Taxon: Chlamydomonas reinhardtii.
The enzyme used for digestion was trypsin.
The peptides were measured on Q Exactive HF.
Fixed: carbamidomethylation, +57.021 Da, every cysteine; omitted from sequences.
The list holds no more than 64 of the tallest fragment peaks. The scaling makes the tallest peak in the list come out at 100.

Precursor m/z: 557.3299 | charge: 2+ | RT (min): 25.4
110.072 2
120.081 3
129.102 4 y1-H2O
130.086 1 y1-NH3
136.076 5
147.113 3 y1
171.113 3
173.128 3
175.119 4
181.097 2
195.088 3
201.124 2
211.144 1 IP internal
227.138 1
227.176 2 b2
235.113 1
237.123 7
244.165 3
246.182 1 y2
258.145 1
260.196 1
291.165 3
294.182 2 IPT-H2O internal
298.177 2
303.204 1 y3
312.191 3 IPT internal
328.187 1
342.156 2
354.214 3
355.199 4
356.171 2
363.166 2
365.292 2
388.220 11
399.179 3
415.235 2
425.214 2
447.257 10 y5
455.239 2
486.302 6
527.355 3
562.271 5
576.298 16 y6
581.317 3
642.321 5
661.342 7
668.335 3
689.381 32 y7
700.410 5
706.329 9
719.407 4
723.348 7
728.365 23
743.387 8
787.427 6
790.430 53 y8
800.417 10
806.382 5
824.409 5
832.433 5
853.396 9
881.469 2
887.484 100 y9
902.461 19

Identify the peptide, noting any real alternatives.
IIPTLEGSGVK (very high, 99%)

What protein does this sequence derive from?
Uncharacterized protein (CHLRE_17g697050v5, A8IQW5), residues 96 to 106.

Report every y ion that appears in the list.
y1, y2, y3, y5, y6, y7, y8 and y9.